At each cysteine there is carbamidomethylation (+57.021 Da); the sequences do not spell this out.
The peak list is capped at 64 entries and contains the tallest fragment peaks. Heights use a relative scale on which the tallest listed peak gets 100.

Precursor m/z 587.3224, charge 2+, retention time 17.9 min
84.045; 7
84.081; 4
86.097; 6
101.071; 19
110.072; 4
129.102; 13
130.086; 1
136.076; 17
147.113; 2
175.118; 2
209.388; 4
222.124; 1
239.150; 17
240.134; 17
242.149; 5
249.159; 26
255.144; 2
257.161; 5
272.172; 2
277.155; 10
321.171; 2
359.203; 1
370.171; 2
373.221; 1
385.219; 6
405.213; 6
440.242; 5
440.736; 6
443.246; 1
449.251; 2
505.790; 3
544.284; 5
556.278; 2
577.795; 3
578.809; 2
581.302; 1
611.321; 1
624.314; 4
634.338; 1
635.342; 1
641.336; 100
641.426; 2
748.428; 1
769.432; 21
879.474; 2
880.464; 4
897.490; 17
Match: YLQKPGQSPR (very strong, 99%)
Chemical formula: C52H84N16O15 | Neutral mass: 1172.630 Da | Order not fixed by the main ion series: G6-Q7
Fragment ions:
- y1, 175.118
- y2, 272.172
- y3, 359.203
- y5, 544.284
- y6, 641.336
- y6^2, 321.171
- y7, 769.432
- y7^2, 385.219
- y8, 897.490
- y8^2, 449.251
- y9^2, 505.790
- b2, 277.155
- b3, 405.213
- y2-17, 255.144
- y6-17, 624.314
- y8-18, 879.474
- y8-17, 880.464
- y8-18^2, 440.242
- y8-17^2, 440.736
- a2, 249.159
- prec-17^2, 578.809
- int(LQ), 242.149
- int(QK), 257.161
- int(PGQS), 370.171
- imm. Q-17, 84.045
- imm. K-17, 84.081
- imm. L/I, 86.097
- imm. Q, 101.071
- imm. Y, 136.076

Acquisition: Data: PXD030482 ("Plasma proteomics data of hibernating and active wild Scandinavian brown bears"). Organism of origin: Ursus arctos arctos. Experimental condition: material: blood plasma (EDTA); extract: 50K MWCO filter permeate. Enzyme: trypsin. Spectra from Q Exactive HF, fragmentation method HCD.